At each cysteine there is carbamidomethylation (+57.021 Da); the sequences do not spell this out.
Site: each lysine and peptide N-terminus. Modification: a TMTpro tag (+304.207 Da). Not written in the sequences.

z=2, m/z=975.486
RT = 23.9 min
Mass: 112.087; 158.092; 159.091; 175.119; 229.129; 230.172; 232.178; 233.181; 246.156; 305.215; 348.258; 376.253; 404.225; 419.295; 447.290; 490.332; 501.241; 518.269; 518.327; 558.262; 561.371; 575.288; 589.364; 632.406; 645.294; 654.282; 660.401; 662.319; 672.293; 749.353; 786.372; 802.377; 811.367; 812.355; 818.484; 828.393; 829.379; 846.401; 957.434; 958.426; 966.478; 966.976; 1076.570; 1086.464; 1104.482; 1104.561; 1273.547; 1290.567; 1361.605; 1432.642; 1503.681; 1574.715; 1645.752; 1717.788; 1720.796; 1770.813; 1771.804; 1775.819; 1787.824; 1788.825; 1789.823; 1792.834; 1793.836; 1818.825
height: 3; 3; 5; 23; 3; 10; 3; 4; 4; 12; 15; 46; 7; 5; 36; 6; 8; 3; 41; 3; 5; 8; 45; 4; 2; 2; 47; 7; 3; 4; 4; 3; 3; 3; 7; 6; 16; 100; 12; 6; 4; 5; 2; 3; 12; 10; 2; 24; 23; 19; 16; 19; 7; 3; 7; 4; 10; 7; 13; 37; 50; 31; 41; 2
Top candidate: AAAAAWEEPSSGNGTAR
Confidence in the match: very high, 99%
Mods: only the fixed ones
Chemical formula: C76[13C]7H129N23[15N]2O29
Explained intensity: 71%
Bond coverage: 14 of 16
From protein: Protein RCC2 (RCC2, Q9P258)
Protein positions: 6-22
Organism: Homo sapiens
Explained peaks:
* 846.401 = y9
* 660.401 = b5
* 376.253 = b1
* 589.364 = b4
* 518.327 = b3
* 447.290 = b2
* 1290.567 = y12
* 1361.605 = y13
* 175.119 = y1
* 1432.642 = y14
* 1574.715 = y16
* 829.379 = y9-NH3
* 1503.681 = y15
* 348.258 = a1
* 957.434 = y10-H2O
* 1104.482 = y11
* 305.215 = intact tag
* 1104.561 = b8
* 575.288 = y6
* 501.241 = y5-NH3
* 404.225 = y4
* 662.319 = y7
* 490.332 = a3
* 828.393 = y9-H2O
* 958.426 = y10-NH3
* 966.976 = p-NH3++
* 419.295 = a2
* 159.091 = Imm-W
* 561.371 = a4
* 966.478 = p-H2O++
* 749.353 = y8
* 246.156 = y2
* 632.406 = a5
* 158.092 = y1-NH3
* 112.087 = Imm-R-NH3
* 518.269 = y5
* 672.293 = y13-H2O++
* 229.129 = y2-NH3
* 558.262 = y6-NH3
* 1273.547 = y12-NH3
* 645.294 = y7-NH3
* 1076.570 = a8

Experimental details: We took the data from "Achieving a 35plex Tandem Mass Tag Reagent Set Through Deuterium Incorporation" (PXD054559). The sample was prepared from Homo sapiens. Cell lysis in 8 M urea/EPPS, reduction (TCEP), alkylation (iodoacetamide), chloroform-methanol precipitation, Lys-C/trypsin digestion, TMTpro/TMTproD labelling with bridge channel, pooling, Sep-Pak desalting; Orbitrap Exploris 480 / Eclipse LC-MS/MS. Conditions of this sample: material: cells. The enzyme used for digestion was trypsin. Fragmented by HCD.